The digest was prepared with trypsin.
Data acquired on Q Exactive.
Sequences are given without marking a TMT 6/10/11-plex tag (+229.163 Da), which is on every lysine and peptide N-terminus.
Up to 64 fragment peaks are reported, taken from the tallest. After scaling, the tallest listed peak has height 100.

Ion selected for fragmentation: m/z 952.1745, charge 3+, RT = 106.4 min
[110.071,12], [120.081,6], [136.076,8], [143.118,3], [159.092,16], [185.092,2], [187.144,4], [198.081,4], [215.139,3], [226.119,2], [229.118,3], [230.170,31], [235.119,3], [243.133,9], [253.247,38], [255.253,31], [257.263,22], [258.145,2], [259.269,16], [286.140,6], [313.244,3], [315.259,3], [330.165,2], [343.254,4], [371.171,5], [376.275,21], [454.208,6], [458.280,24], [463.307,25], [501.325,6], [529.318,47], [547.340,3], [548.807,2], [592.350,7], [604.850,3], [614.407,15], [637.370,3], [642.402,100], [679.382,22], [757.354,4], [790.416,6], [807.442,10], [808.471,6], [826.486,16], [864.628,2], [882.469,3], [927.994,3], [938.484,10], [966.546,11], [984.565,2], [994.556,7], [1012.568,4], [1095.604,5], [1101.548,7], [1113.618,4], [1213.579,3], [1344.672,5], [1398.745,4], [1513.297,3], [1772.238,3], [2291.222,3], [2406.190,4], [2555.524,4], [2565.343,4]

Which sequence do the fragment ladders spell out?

For the precursor at m/z 952.1745 in charge state 3+, the neutral mass is 2853.502 Da.

y ions: C-terminus first, starting mass water plus a proton (19.018):
y1 376.275: +357.257 = K(+229.16)
y2 463.307: +87.032 = S
y3 592.350: +129.043 = E
y4 679.382: +87.032 = S
y5 807.442: +128.060 = Q
y6 938.484: +131.042 = M
y7 1101.548: +163.064 = Y
The whole peptide (MH+) lies 1752.96 above the last y ion, matching an open gap

b ions: N-terminus first, starting mass one proton (1.007):
b1 343.254: +342.247 = L/I with the terminal +229.16
b2 458.280: +115.026 = D
b3 529.318: +71.038 = A
b4 642.402: +113.084 = L/I
b6 826.486: +184.084 = a gap (could be P + S, in either order)
b7 1012.568: +186.082 = W
b8 1113.618: +101.050 = T
b(n) 1398.745: +285.127 = a gap (could be E + R, in either order)

Joining the ladders at b 1398.745 and y 1101.548: 355.22 = an open gap

Putting the steps together: LDAL<184.084>WT<285.127><355.22>YMQSESK. This is not a full sequence. L = Leu or Ile.

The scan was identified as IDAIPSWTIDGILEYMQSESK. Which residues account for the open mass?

- PS: calculated 184.085, observed 184.084
- IDG: calculated 285.132, observed 285.127
- ILE: calculated 355.211, observed 355.22
Total: 2853.488 Da calculated, 2853.502 Da from the precursor.

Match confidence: firm, 99%
Peak assignments: immonium Y 136.08; immonium W 159.09; internal-PS 185.09; internal-TI-CO 187.14; internal-TI 215.14; internal-ID 229.12; tag ion 230.17; internal-LE 243.13; internal-IDG 286.14; a1 315.26; internal-TID 330.17; b1 343.25; internal-PSW 371.17; y1 376.28; b2 458.28; y2 463.31; a3 501.33; b3 529.32; y3 592.35; a4 614.41; b4 642.40; y4 679.38; y5-NH3 790.42; y5 807.44; b6-H2O 808.47; b6 826.49; y6 938.48; a7 984.57; b7-H2O 994.56; b7 1012.57; b8-H2O 1095.60; y7 1101.55; b8 1113.62; b11 1398.75